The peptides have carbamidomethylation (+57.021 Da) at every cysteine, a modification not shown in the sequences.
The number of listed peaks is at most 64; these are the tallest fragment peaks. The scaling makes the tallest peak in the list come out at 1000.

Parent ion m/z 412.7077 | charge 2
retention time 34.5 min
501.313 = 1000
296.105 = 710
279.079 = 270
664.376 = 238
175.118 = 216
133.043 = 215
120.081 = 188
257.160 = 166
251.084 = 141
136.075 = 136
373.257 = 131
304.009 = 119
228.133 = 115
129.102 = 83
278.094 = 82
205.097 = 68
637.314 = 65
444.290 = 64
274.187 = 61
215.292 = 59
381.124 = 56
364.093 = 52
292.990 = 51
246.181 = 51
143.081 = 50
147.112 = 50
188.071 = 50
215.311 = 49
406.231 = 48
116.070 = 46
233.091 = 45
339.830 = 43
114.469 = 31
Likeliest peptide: CYGAVVR
Certainty: confident, 99%
Not ruled out: none close
Modified residues: only the fixed ones
Molecular formula: C35H57N11O10S
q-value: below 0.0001
Source protein: Fumarate reductase flavoprotein subunit (frdA, A0AAI8MPC7)
Peak identities: {"y5": 501.313, "a2": 296.105, "y6": 664.376, "y1": 175.118, "a1": 133.043, "y2-17": 257.160, "immonium Y": 136.075, "y3": 373.257, "internal-GAV": 228.133, "y4": 444.290, "y2": 274.187, "b3": 381.124}

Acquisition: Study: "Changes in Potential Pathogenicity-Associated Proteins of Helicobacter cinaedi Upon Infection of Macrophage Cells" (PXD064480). Sample organism: Helicobacter cinaedi CCUG 18818 = ATCC BAA-847. Conditions of this sample: strain: ATCC BAA-847. Cleavage enzyme: trypsin. Mass spectrometer: Q Exactive HF.